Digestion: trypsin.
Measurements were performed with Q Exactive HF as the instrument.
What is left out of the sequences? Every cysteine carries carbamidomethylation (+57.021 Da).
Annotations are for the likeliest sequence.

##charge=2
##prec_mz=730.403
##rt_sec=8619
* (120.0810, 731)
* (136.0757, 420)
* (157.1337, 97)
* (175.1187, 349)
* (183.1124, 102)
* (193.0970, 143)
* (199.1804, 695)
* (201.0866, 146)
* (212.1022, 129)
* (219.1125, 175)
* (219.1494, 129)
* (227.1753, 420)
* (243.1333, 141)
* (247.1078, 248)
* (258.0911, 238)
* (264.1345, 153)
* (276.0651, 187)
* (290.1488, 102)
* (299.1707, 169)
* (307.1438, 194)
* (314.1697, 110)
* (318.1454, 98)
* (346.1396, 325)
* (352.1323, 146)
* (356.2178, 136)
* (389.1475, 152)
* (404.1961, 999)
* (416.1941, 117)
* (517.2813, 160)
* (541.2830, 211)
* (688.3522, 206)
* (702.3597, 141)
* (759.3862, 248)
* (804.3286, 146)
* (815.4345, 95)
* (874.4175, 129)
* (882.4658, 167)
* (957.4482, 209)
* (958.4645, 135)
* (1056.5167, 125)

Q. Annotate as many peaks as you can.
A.
307.1438: y2+
404.1961: y3+
517.2813: y4+
702.3597: y6+
227.1753: b2+
356.2178: b3+
199.1804: a2+
290.1488: AFA internal
299.1707: LAN internal
314.1697: LEA internal
120.0810: immonium F

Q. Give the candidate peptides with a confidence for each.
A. LLEAFALANLPCK [near certain]
Apparently also in the isolation window: QYAALCDVFVM[+15.9949]DAFGTAHR, 3+, precursor 730.00. Ions: y1+ 175.1187, y5+ 541.2830, y6+ 688.3522, y7+ 759.3862, y8+ 874.4175